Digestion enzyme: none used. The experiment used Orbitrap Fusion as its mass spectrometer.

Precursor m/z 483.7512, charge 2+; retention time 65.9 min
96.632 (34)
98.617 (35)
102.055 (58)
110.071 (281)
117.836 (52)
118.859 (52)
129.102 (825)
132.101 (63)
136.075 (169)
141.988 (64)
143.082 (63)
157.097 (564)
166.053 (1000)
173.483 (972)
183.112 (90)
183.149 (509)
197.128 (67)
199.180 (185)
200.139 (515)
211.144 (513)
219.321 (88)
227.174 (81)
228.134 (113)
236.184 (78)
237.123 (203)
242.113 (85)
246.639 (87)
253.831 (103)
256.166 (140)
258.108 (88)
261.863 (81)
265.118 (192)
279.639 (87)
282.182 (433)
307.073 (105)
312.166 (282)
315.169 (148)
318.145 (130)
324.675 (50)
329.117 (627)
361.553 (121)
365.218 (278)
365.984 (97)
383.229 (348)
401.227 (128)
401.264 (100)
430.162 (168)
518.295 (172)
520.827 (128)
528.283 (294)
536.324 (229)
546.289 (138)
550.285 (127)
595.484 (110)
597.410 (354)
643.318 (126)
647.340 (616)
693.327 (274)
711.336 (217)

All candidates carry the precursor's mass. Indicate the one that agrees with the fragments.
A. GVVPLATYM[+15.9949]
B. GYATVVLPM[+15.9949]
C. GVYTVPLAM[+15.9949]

(A)
b and y ions that find a matching peak: 6 for A, 1 for B and 4 for C.

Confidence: 99%
Peak annotations: 166.053: y1, 129.102: a2, 329.117: y2, 647.340: y6-CH4SO, 157.097: b2, 282.182: int PLA, 383.229: int PLAT, 693.327: y6-H2O, 711.336: y6, 265.118: y2-CH4SO, 136.075: immonium Y, 430.162: y3, 256.166: b3, 546.289: int PLATY, 550.285: y5-CH4SO, 102.055: y1-CH4SO